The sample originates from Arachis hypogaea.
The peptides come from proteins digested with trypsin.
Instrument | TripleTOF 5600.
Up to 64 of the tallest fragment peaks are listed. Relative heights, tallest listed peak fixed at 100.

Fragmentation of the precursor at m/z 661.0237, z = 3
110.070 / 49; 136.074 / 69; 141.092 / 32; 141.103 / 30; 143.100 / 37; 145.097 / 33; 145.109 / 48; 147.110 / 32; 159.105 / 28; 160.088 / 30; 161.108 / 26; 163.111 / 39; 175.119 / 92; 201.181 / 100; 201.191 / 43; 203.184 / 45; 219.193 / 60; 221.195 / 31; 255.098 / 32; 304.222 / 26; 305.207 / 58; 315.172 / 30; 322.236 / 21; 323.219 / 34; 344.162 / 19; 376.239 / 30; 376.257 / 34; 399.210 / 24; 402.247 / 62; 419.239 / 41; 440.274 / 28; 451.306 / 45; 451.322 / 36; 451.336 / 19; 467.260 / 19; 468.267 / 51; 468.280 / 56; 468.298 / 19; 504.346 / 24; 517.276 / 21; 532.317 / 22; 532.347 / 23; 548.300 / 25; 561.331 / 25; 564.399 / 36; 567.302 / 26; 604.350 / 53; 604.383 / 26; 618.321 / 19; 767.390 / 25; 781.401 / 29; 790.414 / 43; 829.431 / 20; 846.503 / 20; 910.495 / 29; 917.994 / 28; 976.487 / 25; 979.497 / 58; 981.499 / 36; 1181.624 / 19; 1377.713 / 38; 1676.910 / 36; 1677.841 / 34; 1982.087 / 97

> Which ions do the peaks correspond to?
[(175.119, "y1+"), (402.247, "y3+"), (517.276, "y4+"), (618.321, "y5+"), (979.497, "y8+"), (1377.713, "y11+"), (376.257, "b1+"), (604.350, "b3+"), (846.503, "b5+"), (790.414, "b11++"), (781.401, "b11-H2O++"), (136.074, "Imm-Y")]

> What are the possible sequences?
(itraq8)-ALDIERPTYTN(deam)LNR (confidence 98%)

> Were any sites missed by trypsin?
The peptide contains none.

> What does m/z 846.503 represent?
For m/z 846.503, the assignment is b5+: the first 5 residues (ALDIE), charge 1+.